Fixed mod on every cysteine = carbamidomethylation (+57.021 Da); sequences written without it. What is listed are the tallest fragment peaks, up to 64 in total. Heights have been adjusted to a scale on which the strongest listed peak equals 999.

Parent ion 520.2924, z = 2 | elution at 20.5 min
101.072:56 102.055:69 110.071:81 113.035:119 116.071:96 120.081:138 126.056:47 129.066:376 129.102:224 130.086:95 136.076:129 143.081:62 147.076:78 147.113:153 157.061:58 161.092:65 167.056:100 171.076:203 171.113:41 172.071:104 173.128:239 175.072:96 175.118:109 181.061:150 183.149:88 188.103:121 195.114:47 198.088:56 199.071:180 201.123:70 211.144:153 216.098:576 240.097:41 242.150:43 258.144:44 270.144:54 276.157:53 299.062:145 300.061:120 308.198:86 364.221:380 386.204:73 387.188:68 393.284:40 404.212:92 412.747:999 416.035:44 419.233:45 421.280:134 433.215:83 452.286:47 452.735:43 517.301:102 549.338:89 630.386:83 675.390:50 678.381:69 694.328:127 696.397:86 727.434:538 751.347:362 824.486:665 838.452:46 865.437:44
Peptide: TNPPLIQEK - near certain, 99%
Modified residues: none; Molecular formula: C46H78N12O15; Theoretical neutral mass: 1038.5710 Da; Precursor mass error: -0.7 ppm; Matched intensity: 59%; Neutral mass: 1038.570 Da; Residues whose order the peaks leave open: T1-N2
Fragment ions:
101.072 56 Q immonium
102.055 69 E immonium
110.071 81 ?
113.035 119 ?
116.071 96 ?
120.081 138 ?
126.056 47 ?
129.066 376 ?
129.102 224 y1-H2O
130.086 95 y1-NH3
136.076 129 ?
143.081 62 ?
147.076 78 ?
147.113 153 y1
157.061 58 ?
161.092 65 ?
167.056 100 ?
171.076 203 ?
171.113 41 ?
172.071 104 ?
173.128 239 ?
175.072 96 ?
175.118 109 ?
181.061 150 ?
183.149 88 internal-PL-CO
188.103 121 a2
195.114 47 internal-PP
198.088 56 b2-H2O
199.071 180 b2-NH3
201.123 70 ?
211.144 153 internal-PL
216.098 576 b2
240.097 41 ?
242.150 43 internal-IQ
258.144 44 y2-H2O
270.144 54 ?
276.157 53 y2
299.062 145 ?
300.061 120 ?
308.198 86 internal-PPL
364.221 380 y6++
386.204 73 y3-H2O
387.188 68 y3-NH3
393.284 40 ?
404.212 92 y3
412.747 999 y7++
416.035 44 ?
419.233 45 ?
421.280 134 internal-PPLI
433.215 83 ?
452.286 47 internal-PLIQ
452.735 43 ?
517.301 102 y4
549.338 89 internal-PPLIQ
630.386 83 y5
675.390 50 ?
678.381 69 internal-PPLIQE
694.328 127 ?
696.397 86 ?
727.434 538 y6
751.347 362 ?
824.486 665 y7
838.452 46 ?
865.437 44 ?

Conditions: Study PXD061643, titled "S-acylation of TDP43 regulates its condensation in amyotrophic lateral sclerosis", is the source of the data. The material is from Homo sapiens. Conditions of this sample: strain: SH-SY5Y; material: cells; genotype: TurboID-TDP43 wild type; extract: streptavidin pull-down. The proteins were cleaved with trypsin. Acquired on Q Exactive with HCD.